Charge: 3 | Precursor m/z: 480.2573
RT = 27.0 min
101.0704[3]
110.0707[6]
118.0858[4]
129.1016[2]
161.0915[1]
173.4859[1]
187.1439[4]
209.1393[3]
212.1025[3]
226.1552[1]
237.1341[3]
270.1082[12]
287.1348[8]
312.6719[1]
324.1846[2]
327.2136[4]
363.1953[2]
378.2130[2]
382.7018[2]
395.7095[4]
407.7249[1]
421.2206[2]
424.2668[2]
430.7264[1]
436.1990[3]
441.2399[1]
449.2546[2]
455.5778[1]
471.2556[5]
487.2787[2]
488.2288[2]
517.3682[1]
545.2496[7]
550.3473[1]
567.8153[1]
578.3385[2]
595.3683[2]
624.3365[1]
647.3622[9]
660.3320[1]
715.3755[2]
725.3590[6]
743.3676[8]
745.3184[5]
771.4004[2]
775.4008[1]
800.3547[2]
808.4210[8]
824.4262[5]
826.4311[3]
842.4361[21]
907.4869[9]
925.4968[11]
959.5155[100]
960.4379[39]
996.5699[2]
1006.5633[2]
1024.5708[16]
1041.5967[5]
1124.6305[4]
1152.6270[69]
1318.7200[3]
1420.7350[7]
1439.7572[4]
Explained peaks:
287.1348  y3
237.1341  b2
487.2787  b4
624.3365  b5
312.6719  b5 2+
363.1953  b6 2+
826.4311  b7
925.4968  b8
1024.5708  b9
1152.6270  b10
270.1082  y3-NH3
808.4210  b7-H2O
907.4869  b8-H2O
1006.5633  b9-H2O
567.8153  b10-H2O 2+
209.1393  a2
996.5699  a9
1124.6305  a10
101.0704  immonium Q
110.0707  immonium H
Ranked matches:
1) HVIHHTTVVQPNG (99%)
Modified residues: none
Chemical formula: C63H99N21O18
Mass error: +1.6 ppm
Matched intensity: 37%
Backbone bonds with an ion: 8 of 12
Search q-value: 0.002
Source protein: Myelin-associated neurite-outgrowth inhibitor (FAM168B, A1KXE4)
Position in protein: 114-126
Taxon: Homo sapiens
Order taken from the database: H1-V2, I3-H4, P11-G13

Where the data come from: Taxon: Homo sapiens. Conditions of this sample: run type: fraction series; strain: SK-N-MC expressing HLA-A*02:01; material: cells; health: Ewing sarcoma; treatment: untreated; extract: HLA class I peptides (bb7.2 immunoprecipitation); fraction: 10. Prep note: protease digestion skipped. The spectra were recorded on Orbitrap Fusion.